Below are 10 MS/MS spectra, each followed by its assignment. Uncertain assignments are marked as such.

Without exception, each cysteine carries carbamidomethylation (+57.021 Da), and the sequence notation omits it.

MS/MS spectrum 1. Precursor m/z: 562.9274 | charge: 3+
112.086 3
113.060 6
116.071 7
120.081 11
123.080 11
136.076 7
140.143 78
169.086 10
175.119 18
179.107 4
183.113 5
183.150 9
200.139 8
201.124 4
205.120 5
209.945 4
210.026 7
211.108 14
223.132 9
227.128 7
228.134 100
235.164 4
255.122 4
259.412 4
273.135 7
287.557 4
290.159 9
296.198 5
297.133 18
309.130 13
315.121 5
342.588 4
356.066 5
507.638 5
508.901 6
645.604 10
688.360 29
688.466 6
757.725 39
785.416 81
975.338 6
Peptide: unidentified

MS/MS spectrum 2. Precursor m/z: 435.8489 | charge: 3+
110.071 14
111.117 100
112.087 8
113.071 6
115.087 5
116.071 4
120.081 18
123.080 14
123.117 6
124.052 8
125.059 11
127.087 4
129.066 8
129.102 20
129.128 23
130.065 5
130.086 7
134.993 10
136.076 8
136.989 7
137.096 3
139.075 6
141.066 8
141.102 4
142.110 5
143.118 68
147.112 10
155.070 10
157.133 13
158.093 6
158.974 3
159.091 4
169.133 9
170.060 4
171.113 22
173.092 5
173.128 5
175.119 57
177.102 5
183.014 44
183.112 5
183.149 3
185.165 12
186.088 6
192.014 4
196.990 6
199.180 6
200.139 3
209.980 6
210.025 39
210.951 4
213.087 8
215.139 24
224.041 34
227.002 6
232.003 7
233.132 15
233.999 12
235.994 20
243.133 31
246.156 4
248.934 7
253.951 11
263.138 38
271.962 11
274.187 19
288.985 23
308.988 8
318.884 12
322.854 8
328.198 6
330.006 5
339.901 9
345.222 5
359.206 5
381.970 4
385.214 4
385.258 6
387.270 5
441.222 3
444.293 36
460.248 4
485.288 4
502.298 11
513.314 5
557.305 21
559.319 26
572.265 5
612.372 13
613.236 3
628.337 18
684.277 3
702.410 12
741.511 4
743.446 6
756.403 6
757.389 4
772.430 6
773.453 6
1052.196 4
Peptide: unknown

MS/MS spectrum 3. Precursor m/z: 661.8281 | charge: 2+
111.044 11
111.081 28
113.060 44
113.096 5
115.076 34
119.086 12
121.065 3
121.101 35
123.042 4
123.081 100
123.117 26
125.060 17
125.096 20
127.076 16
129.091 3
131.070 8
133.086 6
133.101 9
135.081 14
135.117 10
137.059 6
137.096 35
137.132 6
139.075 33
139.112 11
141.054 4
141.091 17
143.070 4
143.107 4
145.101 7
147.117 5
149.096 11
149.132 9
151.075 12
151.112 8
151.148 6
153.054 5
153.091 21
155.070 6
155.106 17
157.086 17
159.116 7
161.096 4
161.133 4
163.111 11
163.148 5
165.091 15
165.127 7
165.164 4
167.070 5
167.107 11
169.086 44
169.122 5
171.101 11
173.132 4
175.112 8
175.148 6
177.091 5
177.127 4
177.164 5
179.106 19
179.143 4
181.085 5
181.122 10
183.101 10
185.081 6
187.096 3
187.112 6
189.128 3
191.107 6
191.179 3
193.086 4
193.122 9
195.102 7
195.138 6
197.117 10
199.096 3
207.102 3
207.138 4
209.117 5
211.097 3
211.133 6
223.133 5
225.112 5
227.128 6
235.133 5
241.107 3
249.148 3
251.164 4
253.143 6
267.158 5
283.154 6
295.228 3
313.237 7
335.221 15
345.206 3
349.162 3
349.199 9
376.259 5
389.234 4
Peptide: no peptide assigned

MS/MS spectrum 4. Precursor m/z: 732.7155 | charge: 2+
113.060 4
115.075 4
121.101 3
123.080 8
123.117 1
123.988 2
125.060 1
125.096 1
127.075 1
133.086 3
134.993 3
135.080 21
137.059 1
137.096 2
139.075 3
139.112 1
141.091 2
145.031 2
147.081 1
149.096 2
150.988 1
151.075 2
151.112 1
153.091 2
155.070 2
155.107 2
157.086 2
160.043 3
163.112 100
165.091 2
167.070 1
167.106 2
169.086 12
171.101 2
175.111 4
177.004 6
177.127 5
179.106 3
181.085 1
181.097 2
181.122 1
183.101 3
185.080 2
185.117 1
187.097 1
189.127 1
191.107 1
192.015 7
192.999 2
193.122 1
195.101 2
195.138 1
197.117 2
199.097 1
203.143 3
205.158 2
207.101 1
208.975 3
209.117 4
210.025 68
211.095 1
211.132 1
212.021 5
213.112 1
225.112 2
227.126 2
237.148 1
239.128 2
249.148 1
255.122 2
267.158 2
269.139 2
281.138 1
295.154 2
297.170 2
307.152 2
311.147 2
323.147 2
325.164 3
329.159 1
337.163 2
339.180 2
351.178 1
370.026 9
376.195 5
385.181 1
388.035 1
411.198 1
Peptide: unidentified

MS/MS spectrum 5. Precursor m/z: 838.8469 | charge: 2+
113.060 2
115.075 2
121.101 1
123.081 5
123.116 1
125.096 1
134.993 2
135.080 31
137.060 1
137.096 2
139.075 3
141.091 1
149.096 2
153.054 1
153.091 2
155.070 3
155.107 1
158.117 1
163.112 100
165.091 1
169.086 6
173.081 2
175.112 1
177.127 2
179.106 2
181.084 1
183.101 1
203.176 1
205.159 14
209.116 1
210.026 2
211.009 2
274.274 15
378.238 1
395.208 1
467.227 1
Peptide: unidentified

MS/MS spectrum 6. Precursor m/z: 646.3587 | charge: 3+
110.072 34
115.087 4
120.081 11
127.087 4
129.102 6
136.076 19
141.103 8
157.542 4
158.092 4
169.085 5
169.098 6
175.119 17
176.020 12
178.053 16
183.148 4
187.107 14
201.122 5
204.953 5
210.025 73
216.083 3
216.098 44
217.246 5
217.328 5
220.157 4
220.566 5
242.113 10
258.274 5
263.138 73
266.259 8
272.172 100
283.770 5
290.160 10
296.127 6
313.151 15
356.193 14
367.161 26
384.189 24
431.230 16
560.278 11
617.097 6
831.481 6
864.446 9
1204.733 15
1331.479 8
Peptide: unidentified

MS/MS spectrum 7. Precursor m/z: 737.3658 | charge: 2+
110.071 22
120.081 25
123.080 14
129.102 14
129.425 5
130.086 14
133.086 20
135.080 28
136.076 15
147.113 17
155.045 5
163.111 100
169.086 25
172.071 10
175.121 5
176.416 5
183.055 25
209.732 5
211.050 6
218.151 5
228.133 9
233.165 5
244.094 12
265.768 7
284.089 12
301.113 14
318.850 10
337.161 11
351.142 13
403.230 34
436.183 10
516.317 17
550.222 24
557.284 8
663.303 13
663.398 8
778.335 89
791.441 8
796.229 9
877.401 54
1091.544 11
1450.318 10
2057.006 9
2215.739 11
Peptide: none found

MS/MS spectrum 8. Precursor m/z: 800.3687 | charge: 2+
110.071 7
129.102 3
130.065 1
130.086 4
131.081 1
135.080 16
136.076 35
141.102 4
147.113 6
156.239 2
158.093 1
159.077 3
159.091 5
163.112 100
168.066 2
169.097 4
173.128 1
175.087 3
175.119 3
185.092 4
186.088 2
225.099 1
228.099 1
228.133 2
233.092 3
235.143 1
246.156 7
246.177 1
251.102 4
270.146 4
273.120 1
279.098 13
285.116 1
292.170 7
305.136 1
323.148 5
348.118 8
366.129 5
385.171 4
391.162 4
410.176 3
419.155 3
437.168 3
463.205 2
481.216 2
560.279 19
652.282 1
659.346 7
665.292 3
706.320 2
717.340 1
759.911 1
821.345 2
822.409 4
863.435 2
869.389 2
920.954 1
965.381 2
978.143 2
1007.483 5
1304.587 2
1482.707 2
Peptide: no peptide assigned

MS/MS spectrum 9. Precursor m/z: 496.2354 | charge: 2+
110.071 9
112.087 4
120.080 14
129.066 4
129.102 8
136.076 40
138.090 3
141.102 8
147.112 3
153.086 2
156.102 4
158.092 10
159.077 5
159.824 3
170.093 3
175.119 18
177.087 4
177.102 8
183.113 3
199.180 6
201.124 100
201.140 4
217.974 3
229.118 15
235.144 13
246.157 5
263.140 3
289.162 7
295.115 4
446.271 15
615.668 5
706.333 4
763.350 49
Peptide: DLGGTCVNR
Confidence in the match: favoured, 65%
Competing matches: something unlisted (outside chance, 35%)
Fragment matches: 175.119 (y1), 289.162 (y2), 706.333 (y6), 763.350 (y7), 229.118 (b2), 158.092 (y1-NH3), 201.124 (a2), 159.077 (int GT), 112.087 (immonium R-NH3)

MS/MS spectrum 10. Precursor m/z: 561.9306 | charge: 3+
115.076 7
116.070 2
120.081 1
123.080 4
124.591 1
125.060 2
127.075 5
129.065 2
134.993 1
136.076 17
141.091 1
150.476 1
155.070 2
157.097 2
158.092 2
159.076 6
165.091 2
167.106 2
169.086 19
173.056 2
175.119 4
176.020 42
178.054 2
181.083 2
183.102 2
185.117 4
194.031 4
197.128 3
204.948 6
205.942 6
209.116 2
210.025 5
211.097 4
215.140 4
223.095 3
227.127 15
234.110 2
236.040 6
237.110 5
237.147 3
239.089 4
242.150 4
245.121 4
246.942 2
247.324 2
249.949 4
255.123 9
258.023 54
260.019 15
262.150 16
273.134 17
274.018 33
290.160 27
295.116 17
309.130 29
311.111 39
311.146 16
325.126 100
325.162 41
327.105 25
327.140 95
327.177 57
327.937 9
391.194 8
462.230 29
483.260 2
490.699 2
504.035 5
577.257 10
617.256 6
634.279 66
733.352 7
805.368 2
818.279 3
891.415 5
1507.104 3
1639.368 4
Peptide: none found

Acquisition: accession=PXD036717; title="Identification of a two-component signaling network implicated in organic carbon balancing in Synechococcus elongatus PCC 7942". Sample origin: Synechococcus elongatus PCC 7942 = FACHB-805. Cleaved with trypsin. These spectra were measured on Q Exactive. Note that fragments of known charge are reported as if singly charged.